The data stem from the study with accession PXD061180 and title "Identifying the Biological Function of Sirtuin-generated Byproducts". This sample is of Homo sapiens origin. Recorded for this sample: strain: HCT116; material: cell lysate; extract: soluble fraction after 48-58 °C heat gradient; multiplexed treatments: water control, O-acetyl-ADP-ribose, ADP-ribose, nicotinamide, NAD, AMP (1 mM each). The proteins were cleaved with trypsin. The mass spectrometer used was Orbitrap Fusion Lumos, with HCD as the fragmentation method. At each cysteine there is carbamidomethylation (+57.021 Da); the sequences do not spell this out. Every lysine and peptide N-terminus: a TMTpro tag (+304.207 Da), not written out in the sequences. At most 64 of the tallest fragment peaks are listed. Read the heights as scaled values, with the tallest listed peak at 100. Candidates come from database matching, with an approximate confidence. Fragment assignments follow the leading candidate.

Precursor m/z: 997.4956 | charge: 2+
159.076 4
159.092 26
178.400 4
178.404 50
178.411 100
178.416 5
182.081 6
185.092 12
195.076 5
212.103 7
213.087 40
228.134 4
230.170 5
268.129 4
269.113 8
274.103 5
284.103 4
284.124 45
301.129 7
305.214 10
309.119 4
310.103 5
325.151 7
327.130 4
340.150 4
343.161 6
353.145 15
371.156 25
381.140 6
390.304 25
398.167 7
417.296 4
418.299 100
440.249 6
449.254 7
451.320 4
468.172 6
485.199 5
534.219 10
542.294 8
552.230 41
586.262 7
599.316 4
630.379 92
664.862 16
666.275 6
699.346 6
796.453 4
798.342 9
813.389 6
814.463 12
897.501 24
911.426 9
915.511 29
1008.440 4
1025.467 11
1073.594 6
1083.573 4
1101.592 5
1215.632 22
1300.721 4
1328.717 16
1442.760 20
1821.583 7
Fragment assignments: 182.081 -> y1 +Y, 269.113 -> y2 +S, 340.150 -> y3 +A, 552.230 -> y5 +PD, 666.275 -> y6 +N, 418.299 -> b1 +I, 630.379 -> b3 +PD, 814.463 -> b5 +PS, 915.511 -> b6 +T, 1101.592 -> b7 +W, 1215.632 -> b8 +N, 1328.717 -> b9 +L, 1442.760 -> b10 +N, 534.219 -> y5-H2O, 796.453 -> b5-H2O, 897.501 -> b6-H2O, 1083.573 -> b7-H2O, 390.304 -> a1, 1073.594 -> a7, 1300.721 -> a9, 159.076 -> internal AS, 185.092 -> internal PS, 212.103 -> internal NP, 213.087 -> internal PD, 228.134 -> internal NL, 274.103 -> internal DAS, 284.124 -> internal PDA, 301.129 -> internal WN, 327.130 -> internal NPD, 371.156 -> internal PDAS, 398.167 -> internal NPDA, 586.262 -> internal PSTWN, 699.346 -> internal PSTWNL, 159.092 -> Imm-W, 305.214 -> intact tag
Top hit: IPDPSTWNLNPDASY, probability 99%
Modified residues: only the fixed ones
Calculated monoisotopic mass: 1992.9754 Da
Intensity explained: 67%
Bonds covered: 11 of 14
Source protein: Phosphoserine aminotransferase (PSAT1, Q9Y617)
Residues: 134-148
Taxon: Homo sapiens
Measured neutral mass: 1992.977 Da
Specificity: one end was not made by the enzyme